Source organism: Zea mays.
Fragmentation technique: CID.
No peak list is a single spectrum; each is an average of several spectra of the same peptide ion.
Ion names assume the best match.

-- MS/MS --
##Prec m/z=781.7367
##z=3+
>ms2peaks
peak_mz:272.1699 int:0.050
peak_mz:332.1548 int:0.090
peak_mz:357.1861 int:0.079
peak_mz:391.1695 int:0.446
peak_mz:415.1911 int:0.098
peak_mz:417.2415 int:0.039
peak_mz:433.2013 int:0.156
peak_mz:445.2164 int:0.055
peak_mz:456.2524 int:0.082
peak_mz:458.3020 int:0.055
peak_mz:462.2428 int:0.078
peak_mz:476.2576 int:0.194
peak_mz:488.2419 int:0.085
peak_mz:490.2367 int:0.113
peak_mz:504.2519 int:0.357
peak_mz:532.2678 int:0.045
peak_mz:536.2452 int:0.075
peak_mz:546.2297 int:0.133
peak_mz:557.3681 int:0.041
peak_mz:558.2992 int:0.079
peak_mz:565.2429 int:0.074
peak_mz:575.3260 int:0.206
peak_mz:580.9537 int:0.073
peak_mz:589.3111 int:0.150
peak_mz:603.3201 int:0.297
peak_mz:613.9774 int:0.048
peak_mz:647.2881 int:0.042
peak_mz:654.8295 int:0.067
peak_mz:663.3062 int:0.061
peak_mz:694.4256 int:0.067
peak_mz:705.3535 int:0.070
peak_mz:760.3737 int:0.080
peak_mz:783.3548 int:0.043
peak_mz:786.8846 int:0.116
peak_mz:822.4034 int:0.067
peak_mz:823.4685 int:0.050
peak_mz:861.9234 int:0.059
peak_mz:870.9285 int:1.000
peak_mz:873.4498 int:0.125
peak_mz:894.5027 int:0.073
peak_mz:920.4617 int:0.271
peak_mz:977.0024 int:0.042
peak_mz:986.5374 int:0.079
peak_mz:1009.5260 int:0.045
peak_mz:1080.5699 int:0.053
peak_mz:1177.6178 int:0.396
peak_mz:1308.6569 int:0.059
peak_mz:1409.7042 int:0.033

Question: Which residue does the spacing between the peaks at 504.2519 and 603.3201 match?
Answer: The separation is 99.0682, consistent with valine (V) at residue mass 99.0684.

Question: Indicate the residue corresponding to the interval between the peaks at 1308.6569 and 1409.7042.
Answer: The residue matching the gap of 101.0473 is threonine (T), residue mass 101.0477.

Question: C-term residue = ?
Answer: R, that is, arginine.

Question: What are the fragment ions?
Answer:
332.1548,internal PAY
357.1861,internal GWI
391.1695,b3
433.2013,internal PAYT
456.2524,internal GWIV
458.3020,y4
476.2576,a4
504.2519,b4
532.2678,y10-17^2
557.3681,y5
575.3260,a5
589.3111,y11^2
603.3201,b5
654.8295,y12^2
694.4256,y6
705.3535,y13^2
786.8846,y14^2
822.4034,y15^2
823.4685,y7
861.9234,y16-18^2
870.9285,y16^2
894.5027,y8
920.4617,y17^2
977.0024,y18^2
1009.5260,y9
1080.5699,y10
1177.6178,y11
1308.6569,y12
1409.7042,y13

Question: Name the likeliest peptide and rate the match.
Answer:
1) FGWIVPAYTMPADAEHVAVLR (0.99)